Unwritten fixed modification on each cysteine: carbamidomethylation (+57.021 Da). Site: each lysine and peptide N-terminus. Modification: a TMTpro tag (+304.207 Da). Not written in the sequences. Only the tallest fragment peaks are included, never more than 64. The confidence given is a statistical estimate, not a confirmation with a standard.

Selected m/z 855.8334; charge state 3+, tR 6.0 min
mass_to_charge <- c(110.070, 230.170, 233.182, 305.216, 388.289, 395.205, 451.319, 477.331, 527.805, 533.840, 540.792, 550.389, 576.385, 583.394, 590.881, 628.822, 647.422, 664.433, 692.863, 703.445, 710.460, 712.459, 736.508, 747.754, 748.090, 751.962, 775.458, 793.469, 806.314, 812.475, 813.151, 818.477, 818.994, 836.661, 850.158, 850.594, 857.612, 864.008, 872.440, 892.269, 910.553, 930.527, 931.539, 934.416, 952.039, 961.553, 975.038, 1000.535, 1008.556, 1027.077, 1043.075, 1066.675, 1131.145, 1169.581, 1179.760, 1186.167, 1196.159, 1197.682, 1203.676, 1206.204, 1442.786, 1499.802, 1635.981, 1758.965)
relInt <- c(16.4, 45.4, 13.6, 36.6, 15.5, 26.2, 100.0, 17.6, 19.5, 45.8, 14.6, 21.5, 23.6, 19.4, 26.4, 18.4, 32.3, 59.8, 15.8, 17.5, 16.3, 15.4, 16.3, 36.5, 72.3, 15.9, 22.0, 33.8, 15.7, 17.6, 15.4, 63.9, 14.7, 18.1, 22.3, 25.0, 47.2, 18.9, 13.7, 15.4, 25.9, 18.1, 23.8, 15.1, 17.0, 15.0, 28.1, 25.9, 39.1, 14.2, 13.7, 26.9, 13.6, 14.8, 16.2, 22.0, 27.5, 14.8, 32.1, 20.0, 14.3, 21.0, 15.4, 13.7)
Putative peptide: KLTDIINNDHENVK
Estimated confidence: almost certain
Other candidates: none close
Calculated monoisotopic mass: 2564.4744 Da
Mass error: +1.6 ppm
Matched intensity: 39%
Cleavages seen: 8 of 13
Protein match: Glycerol-3-phosphate dehydrogenase 1-like protein (GPD1L, Q8N335)
Protein's organism: Homo sapiens
Residues whose order the peaks leave open: K1-L2, T3-D4, I6-D9
Annotation: 110.07 (Imm-H), 305.22 (intact tag), 451.32 (y1), 533.84 (b4^2), 550.39 (y2), 628.82 (y8-17^2), 664.43 (y3), 751.96 (b8-18^2), 775.46 (y4-18), 793.47 (y4), 818.48 (b9^2), 850.16 (prec-17^3), 850.59 (b2), 930.53 (y5), 1008.56 (b12^2), 1066.68 (b4), 1179.76 (b5), 1499.80 (y10), 1635.98 (b9)

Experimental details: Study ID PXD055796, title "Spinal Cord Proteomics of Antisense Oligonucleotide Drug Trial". Species: Homo sapiens. Experimental condition: run type: fraction series; material: spinal cord tissue; extract: high-pH reversed-phase peptide fraction; fraction: 06. The protein sample was treated with trypsin for digestion. Which instrument and fragmentation? Orbitrap Astral and HCD.